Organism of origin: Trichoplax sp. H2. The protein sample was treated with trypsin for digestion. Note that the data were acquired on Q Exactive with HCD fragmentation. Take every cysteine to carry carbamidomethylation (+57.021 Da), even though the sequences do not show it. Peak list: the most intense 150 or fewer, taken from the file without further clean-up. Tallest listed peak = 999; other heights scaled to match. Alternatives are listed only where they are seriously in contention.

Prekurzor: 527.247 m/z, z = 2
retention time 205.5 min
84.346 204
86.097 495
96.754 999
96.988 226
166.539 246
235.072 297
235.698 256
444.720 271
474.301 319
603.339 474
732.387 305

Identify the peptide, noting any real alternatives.
M[+15.9949]SSEEIVSR, probability 0.99

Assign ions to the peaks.
y4 at 474.301, y5 at 603.339, y6 at 732.387, b2 at 235.072, y8-H2O++ at 444.720, Imm-L/I at 86.097

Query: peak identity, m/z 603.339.
m/z: 603.339 | Ion: y5 | Description: the last 5 residues (EIVSR), charge 1+

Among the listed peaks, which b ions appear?
b2.

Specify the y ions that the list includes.
y4, y5 and y6.